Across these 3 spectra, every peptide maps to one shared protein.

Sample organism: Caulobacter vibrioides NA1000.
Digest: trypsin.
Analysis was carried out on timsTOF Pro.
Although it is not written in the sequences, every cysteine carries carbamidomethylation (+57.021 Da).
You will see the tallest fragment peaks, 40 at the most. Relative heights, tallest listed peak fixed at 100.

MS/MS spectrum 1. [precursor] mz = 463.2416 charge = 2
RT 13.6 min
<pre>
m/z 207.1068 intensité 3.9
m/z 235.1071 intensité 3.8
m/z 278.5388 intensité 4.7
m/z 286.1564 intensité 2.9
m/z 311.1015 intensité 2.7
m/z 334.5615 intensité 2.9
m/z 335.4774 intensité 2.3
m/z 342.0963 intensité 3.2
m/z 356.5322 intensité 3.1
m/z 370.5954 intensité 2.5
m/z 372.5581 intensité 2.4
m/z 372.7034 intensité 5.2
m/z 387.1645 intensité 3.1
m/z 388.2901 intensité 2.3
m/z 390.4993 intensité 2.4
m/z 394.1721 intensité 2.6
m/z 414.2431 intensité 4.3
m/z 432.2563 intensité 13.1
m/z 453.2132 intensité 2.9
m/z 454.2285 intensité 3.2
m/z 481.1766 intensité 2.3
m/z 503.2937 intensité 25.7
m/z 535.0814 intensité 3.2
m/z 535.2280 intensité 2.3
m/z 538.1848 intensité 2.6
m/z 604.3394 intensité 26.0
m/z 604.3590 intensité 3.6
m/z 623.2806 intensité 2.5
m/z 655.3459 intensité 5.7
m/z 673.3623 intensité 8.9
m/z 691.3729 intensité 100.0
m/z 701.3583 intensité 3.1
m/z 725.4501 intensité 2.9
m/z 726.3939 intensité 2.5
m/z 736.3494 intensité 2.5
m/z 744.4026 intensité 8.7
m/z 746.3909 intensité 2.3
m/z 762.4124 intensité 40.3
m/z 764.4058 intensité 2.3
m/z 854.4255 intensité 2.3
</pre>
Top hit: YASTASGLR - 0.99
Fragment annotation:
<pre>
m/z 207.1068 intensité 3.9 "?"
m/z 235.1071 intensité 3.8 "b2"
m/z 278.5388 intensité 4.7 "?"
m/z 286.1564 intensité 2.9 "?"
m/z 311.1015 intensité 2.7 "?"
m/z 334.5615 intensité 2.9 "?"
m/z 335.4774 intensité 2.3 "?"
m/z 342.0963 intensité 3.2 "?"
m/z 356.5322 intensité 3.1 "?"
m/z 370.5954 intensité 2.5 "?"
m/z 372.5581 intensité 2.4 "?"
m/z 372.7034 intensité 5.2 "y8-H2O²⁺"
m/z 387.1645 intensité 3.1 "?"
m/z 388.2901 intensité 2.3 "?"
m/z 390.4993 intensité 2.4 "?"
m/z 394.1721 intensité 2.6 "?"
m/z 414.2431 intensité 4.3 "y4-H2O"
m/z 432.2563 intensité 13.1 "y4"
m/z 453.2132 intensité 2.9 "?"
m/z 454.2285 intensité 3.2 "?"
m/z 481.1766 intensité 2.3 "?"
m/z 503.2937 intensité 25.7 "y5"
m/z 535.0814 intensité 3.2 "?"
m/z 535.2280 intensité 2.3 "?"
m/z 538.1848 intensité 2.6 "?"
m/z 604.3394 intensité 26.0 "y6"
m/z 604.3590 intensité 3.6 "?"
m/z 623.2806 intensité 2.5 "?"
m/z 655.3459 intensité 5.7 "?"
m/z 673.3623 intensité 8.9 "y7-H2O"
m/z 691.3729 intensité 100.0 "y7"
m/z 701.3583 intensité 3.1 "?"
m/z 725.4501 intensité 2.9 "?"
m/z 726.3939 intensité 2.5 "?"
m/z 736.3494 intensité 2.5 "?"
m/z 744.4026 intensité 8.7 "y8-H2O"
m/z 746.3909 intensité 2.3 "?"
m/z 762.4124 intensité 40.3 "y8"
m/z 764.4058 intensité 2.3 "?"
m/z 854.4255 intensité 2.3 "?"
</pre>

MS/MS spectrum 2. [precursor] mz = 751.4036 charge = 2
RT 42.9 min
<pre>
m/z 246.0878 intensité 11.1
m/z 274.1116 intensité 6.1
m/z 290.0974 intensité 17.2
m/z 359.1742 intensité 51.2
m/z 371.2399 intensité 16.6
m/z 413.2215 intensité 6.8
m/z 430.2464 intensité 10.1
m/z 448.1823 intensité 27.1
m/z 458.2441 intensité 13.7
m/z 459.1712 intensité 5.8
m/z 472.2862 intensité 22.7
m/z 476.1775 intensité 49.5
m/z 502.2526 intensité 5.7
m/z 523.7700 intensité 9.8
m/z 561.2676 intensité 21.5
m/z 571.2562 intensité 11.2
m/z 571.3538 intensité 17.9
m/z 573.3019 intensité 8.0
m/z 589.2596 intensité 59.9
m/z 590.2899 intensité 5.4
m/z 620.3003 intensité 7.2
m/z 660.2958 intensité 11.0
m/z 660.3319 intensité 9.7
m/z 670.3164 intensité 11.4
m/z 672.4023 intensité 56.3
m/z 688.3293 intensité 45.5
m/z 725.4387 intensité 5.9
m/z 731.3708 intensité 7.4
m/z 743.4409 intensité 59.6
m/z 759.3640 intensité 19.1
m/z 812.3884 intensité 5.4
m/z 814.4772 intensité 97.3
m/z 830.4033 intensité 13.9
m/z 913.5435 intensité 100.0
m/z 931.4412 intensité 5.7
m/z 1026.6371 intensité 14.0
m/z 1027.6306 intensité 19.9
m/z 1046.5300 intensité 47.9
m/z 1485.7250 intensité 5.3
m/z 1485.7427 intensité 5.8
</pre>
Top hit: SSDWIVAATVTPVR - 0.99
Fragment annotation:
<pre>
m/z 246.0878 intensité 11.1 "?"
m/z 274.1116 intensité 6.1 "?"
m/z 290.0974 intensité 17.2 "b3"
m/z 359.1742 intensité 51.2 "?"
m/z 371.2399 intensité 16.6 "y3"
m/z 413.2215 intensité 6.8 "?"
m/z 430.2464 intensité 10.1 "?"
m/z 448.1823 intensité 27.1 "a4"
m/z 458.2441 intensité 13.7 "?"
m/z 459.1712 intensité 5.8 "?"
m/z 472.2862 intensité 22.7 "y4"
m/z 476.1775 intensité 49.5 "b4"
m/z 502.2526 intensité 5.7 "?"
m/z 523.7700 intensité 9.8 "?"
m/z 561.2676 intensité 21.5 "a5"
m/z 571.2562 intensité 11.2 "?"
m/z 571.3538 intensité 17.9 "y5"
m/z 573.3019 intensité 8.0 "?"
m/z 589.2596 intensité 59.9 "b5"
m/z 590.2899 intensité 5.4 "?"
m/z 620.3003 intensité 7.2 "?"
m/z 660.2958 intensité 11.0 "?"
m/z 660.3319 intensité 9.7 "a6"
m/z 670.3164 intensité 11.4 "b6-H2O"
m/z 672.4023 intensité 56.3 "y6"
m/z 688.3293 intensité 45.5 "b6"
m/z 725.4387 intensité 5.9 "?"
m/z 731.3708 intensité 7.4 "a7"
m/z 743.4409 intensité 59.6 "y7"
m/z 759.3640 intensité 19.1 "b7"
m/z 812.3884 intensité 5.4 "b8-H2O"
m/z 814.4772 intensité 97.3 "y8"
m/z 830.4033 intensité 13.9 "b8"
m/z 913.5435 intensité 100.0 "y9"
m/z 931.4412 intensité 5.7 "b9"
m/z 1026.6371 intensité 14.0 "y10"
m/z 1027.6306 intensité 19.9 "?"
m/z 1046.5300 intensité 47.9 "?"
m/z 1485.7250 intensité 5.3 "?"
m/z 1485.7427 intensité 5.8 "?"
</pre>

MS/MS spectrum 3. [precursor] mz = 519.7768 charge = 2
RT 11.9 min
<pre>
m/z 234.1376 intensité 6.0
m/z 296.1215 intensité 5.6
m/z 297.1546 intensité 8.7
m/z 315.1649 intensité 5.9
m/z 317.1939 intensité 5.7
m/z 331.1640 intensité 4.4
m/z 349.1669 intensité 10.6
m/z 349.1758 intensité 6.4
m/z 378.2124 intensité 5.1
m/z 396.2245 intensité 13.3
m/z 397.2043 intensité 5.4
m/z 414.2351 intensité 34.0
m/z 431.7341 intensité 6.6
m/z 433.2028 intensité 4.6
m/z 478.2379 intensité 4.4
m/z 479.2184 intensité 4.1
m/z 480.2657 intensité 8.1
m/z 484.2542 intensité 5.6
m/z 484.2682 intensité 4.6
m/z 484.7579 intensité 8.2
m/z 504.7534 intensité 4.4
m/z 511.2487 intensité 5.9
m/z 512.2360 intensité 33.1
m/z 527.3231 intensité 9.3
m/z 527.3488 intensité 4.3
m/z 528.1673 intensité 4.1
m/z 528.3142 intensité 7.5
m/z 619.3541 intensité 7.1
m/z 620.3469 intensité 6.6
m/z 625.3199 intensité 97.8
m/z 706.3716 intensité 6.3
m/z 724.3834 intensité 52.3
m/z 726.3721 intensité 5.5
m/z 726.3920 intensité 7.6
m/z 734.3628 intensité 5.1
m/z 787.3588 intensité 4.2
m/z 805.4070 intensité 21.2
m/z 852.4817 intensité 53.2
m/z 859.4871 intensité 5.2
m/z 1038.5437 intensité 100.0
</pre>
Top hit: ADKVIYDSK - 0.99
Fragment annotation:
<pre>
m/z 234.1376 intensité 6.0 "?"
m/z 296.1215 intensité 5.6 "?"
m/z 297.1546 intensité 8.7 "b3-H2O"
m/z 315.1649 intensité 5.9 "b3"
m/z 317.1939 intensité 5.7 "?"
m/z 331.1640 intensité 4.4 "y3-H2O"
m/z 349.1669 intensité 10.6 "?"
m/z 349.1758 intensité 6.4 "y3"
m/z 378.2124 intensité 5.1 "?"
m/z 396.2245 intensité 13.3 "b4-H2O"
m/z 397.2043 intensité 5.4 "b4-NH3"
m/z 414.2351 intensité 34.0 "b4"
m/z 431.7341 intensité 6.6 "?"
m/z 433.2028 intensité 4.6 "?"
m/z 478.2379 intensité 4.4 "?"
m/z 479.2184 intensité 4.1 "?"
m/z 480.2657 intensité 8.1 "?"
m/z 484.2542 intensité 5.6 "y8²⁺"
m/z 484.2682 intensité 4.6 "?"
m/z 484.7579 intensité 8.2 "?"
m/z 504.7534 intensité 4.4 "?"
m/z 511.2487 intensité 5.9 "?"
m/z 512.2360 intensité 33.1 "y4"
m/z 527.3231 intensité 9.3 "b5"
m/z 527.3488 intensité 4.3 "?"
m/z 528.1673 intensité 4.1 "?"
m/z 528.3142 intensité 7.5 "?"
m/z 619.3541 intensité 7.1 "?"
m/z 620.3469 intensité 6.6 "?"
m/z 625.3199 intensité 97.8 "y5"
m/z 706.3716 intensité 6.3 "y6-H2O"
m/z 724.3834 intensité 52.3 "y6"
m/z 726.3721 intensité 5.5 "?"
m/z 726.3920 intensité 7.6 "?"
m/z 734.3628 intensité 5.1 "?"
m/z 787.3588 intensité 4.2 "?"
m/z 805.4070 intensité 21.2 "b7"
m/z 852.4817 intensité 53.2 "y7"
m/z 859.4871 intensité 5.2 "?"
m/z 1038.5437 intensité 100.0 "p"
</pre>

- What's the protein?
  LPS-assembly protein LptD (lptD, A0A0H3CA88).

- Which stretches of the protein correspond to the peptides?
  ADKVIYDSK (102-110), SSDWIVAATVTPVR (659-672), YASTASGLR (777-785).

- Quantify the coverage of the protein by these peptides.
  The covered part amounts to 32 of 809 residues (4%).